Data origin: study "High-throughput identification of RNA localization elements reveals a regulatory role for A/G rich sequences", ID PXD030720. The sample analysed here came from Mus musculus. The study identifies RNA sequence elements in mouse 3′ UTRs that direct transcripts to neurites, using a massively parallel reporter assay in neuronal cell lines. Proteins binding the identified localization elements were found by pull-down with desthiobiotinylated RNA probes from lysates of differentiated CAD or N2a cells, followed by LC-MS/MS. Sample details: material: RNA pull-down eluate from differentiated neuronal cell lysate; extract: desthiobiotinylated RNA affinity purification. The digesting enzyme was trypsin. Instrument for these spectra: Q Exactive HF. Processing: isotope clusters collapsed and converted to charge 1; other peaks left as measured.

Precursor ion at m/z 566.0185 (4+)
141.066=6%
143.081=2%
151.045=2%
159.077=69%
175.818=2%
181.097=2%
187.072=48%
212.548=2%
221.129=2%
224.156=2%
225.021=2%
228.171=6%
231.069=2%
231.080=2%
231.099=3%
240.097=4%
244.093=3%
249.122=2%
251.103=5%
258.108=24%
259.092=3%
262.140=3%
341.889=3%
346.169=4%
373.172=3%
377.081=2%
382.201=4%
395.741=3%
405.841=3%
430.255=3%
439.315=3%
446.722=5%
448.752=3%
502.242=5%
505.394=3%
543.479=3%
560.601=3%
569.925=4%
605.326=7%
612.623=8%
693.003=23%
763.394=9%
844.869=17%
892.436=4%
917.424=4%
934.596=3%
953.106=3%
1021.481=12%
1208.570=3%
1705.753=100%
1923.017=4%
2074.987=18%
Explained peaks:
143.08 int AA
159.08 a2
187.07 b2
228.17 int VK
231.10 int TE
240.10 b3-H2O
244.09 int EN
258.11 b3
259.09 int EE
262.14 y2
373.17 y3-NH3
382.20 y7 2+
446.72 y8 2+
502.24 y9-H2O 2+
605.33 y5
763.39 y7
844.87 y15-NH3 2+
892.44 y8
917.42 y16 2+
1021.48 y9
1705.75 y15
2074.99 y19
Putative peptide: DAAAVKPTENNEEESASKQDK
Estimated confidence: 90%
Modifications: none | Matched intensity: 76% | Bonds covered: 9 of 20 | Species: Mus musculus